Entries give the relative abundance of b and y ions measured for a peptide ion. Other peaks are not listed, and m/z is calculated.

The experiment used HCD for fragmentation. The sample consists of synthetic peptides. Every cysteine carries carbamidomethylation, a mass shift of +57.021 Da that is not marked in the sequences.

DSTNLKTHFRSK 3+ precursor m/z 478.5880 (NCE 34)
147.113, 100 y1
203.066, 26 b2
234.145, 14 y2
337.690, 11 y5++
388.214, 20 y6++
452.262, 28 y7++
508.804, 47 y8++
537.314, 19 y4
565.825, 58 y9++
616.349, 80 y10++
659.865, 30 y11++
674.373, 28 y5
775.421, 62 y6

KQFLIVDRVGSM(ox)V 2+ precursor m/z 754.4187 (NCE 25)
257.161, 28 b2
265.122, 8 y2
352.154, 7 y3
404.229, 30 b3
409.175, 16 y4
508.244, 10 y5
517.313, 38 b4
550.335, 4 b9++
622.362, 5 b11++
630.397, 51 b5
664.345, 36 y6
690.371, 29 y12++
695.879, 44 b12++
729.466, 25 b6
779.372, 48 y7
844.493, 20 b7
878.440, 100 y8
991.524, 82 y9
1000.594, 10 b8
1099.662, 17 b9
1104.608, 47 y10
1156.684, 7 b10
1243.716, 4 b11
1251.677, 93 y11
1379.735, 30 y12

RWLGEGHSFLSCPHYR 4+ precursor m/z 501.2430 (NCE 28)
175.119, 21 y1
238.124, 7 y3++
286.651, 51 y4++
338.182, 32 y2
410.182, 17 y6++
418.712, 42 b7++
435.205, 25 y10+++
454.212, 26 y11+++
462.228, 46 b8++
466.724, 29 y7++
475.241, 26 y3
513.293, 8 b4
535.762, 32 b9++
540.258, 28 y8++
572.294, 100 y4
583.774, 53 y9++
592.304, 25 b10++
635.820, 9 b11++
642.336, 49 b5
699.357, 69 b6
732.325, 9 y5
819.357, 43 y6
932.441, 22 y7

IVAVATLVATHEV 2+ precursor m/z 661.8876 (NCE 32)
118.086, 5 y1
213.160, 100 b2
284.197, 98 b3
383.265, 11 b4
384.188, 42 y3
485.235, 26 y4
555.350, 8 b6
556.273, 37 y5
605.346, 5 y12++
655.341, 31 y6
668.434, 3 b7
768.425, 18 y7
869.473, 31 y8
940.510, 52 y9
1039.578, 21 y10
1110.615, 49 y11
1209.684, 6 y12

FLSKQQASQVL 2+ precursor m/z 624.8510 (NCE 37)
132.102, 53 y1
231.170, 78 y2
261.160, 100 b2
348.192, 18 b3
366.706, 17 b6++
402.224, 17 b7++
445.740, 14 b8++
476.287, 9 b4
559.304, 4 b10++
604.345, 45 b5
732.404, 39 b6
803.441, 42 b7
890.473, 36 b8
988.542, 20 y9
1018.532, 42 b9

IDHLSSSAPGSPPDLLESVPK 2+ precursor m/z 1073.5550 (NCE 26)
244.166, 44 y2
366.177, 19 b3
479.261, 22 b4
559.309, 6 y5
566.293, 14 b5
653.325, 9 b6
737.862, 4 b15++
740.357, 13 b7
785.477, 6 y7
794.404, 14 b16++
811.394, 67 b8
902.442, 4 b18++
951.976, 5 b19++
959.499, 21 y19++
1052.501, 29 b11
1094.609, 49 y10
1181.641, 5 y11
1335.715, 100 y13
1406.753, 15 y14
1493.785, 11 y15
1580.817, 5 y16
1667.849, 19 y17
1716.844, 6 b17
1902.944, 9 b19

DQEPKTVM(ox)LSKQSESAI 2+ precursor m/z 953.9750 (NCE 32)
132.102, 4 y1
203.139, 7 y2
244.093, 100 b2
290.171, 6 y3
373.135, 35 b3
419.214, 3 y4
506.246, 3 y5
598.283, 4 b5
634.304, 8 y6
637.326, 3 b11++
655.337, 3 y12++
699.331, 14 b6
701.356, 16 b12++
744.872, 9 b13++
762.399, 13 y7
767.911, 43 y14++
798.399, 18 b7
809.393, 9 b14++
832.432, 7 y15++
849.431, 16 y8
852.909, 5 b15++
896.461, 8 y16++
962.515, 7 y9
1058.519, 9 b9
1109.551, 8 y10
1145.551, 8 b10
1208.619, 5 y11
1273.646, 6 b11
1309.667, 3 y12
1534.815, 3 y14

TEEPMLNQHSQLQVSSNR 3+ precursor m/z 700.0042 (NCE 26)
231.098, 53 b2
360.140, 20 b3
463.226, 13 y4
562.294, 10 y5
690.353, 8 y6
699.348, 13 y12++
755.890, 11 y13++
803.437, 3 y7
821.410, 10 y14++
861.909, 5 b15++
869.936, 100 y15++
934.458, 23 y16++
1018.528, 5 y9
1155.587, 3 y10

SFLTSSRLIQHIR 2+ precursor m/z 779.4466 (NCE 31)
175.119, 100 y1
235.108, 35 b2
288.203, 16 y2
348.192, 10 b3
425.262, 13 y3
553.320, 14 y4
635.849, 17 b11++
666.405, 10 y5
692.391, 17 b12++
1005.573, 19 b9
1133.631, 26 b10
1270.690, 19 b11
1383.774, 32 b12

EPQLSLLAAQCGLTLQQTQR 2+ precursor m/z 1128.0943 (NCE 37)
175.119, 50 y1
227.103, 11 b2
303.178, 12 y2
355.161, 20 b3
404.225, 23 y3
532.284, 27 y4
660.342, 31 y5
668.361, 10 b6
773.426, 24 y6
874.474, 36 y7
1044.580, 39 y9
1204.610, 50 y10
1332.669, 51 y11
1403.706, 82 y12
1474.743, 100 y13
1587.827, 46 y14
1700.911, 17 y15
1787.943, 18 y16

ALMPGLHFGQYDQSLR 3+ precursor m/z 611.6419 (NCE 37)
175.119, 47 y1
185.128, 84 b2
503.294, 56 y4
618.321, 17 y5
625.799, 32 y10++
759.378, 39 y13++
781.384, 12 y6
824.899, 10 y14++
909.442, 13 y7
966.464, 100 y8
1113.532, 86 y9
1250.591, 29 y10